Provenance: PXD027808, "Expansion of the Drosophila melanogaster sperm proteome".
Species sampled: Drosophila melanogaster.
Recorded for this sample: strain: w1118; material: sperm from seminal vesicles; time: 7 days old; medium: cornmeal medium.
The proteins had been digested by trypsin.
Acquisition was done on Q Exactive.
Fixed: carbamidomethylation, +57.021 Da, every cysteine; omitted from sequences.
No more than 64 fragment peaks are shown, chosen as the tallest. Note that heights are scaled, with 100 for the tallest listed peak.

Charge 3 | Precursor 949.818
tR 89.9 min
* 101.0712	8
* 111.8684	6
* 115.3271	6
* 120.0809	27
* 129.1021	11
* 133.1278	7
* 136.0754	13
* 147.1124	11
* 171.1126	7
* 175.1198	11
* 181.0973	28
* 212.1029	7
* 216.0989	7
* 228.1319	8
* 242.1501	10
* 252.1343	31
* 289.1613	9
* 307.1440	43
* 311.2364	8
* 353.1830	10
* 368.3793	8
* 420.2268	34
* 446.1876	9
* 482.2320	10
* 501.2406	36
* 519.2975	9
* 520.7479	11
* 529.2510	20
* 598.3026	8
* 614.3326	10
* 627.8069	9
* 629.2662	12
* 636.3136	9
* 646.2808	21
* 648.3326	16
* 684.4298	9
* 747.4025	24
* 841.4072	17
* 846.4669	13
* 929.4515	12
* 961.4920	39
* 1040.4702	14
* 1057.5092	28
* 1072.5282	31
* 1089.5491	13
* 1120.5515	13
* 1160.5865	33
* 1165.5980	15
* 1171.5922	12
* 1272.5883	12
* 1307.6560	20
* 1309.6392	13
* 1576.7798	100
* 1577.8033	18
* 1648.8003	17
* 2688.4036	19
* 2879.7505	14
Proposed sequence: QLQEM(+15.99)PSNLLTPTAFAQN(+0.98)VVEVLCK
Conf.: almost certain
Alternative assignments: none
Chemical formula: C124H203N31O41S2 | Calculated mass: 2846.4194 Da | Matched intensity: 55% | Bond coverage: 15 of 24 | Order not shown by the fragments: Q1-L2, Q3-M5, P6-L9, L10-T11, P12-A14
Explained peaks: 101.0712 = a1, 120.0809 = imm. F, 129.1021 = y1-H2O, 147.1124 = y1, 228.1319 = internal NL, 242.1501 = b2, 307.1440 = y2, 353.1830 = b3-NH3, 420.2268 = y3, 519.2975 = y4, 629.2662 = b5-NH3, 646.2808 = b5, 648.3326 = y5, 747.4025 = y6, 846.4669 = y7, 961.4920 = y8, 1040.4702 = b9-NH3, 1057.5092 = b9, 1072.5282 = y9-NH3, 1089.5491 = y9, 1160.5865 = y10, 1307.6560 = y11, 1576.7798 = y14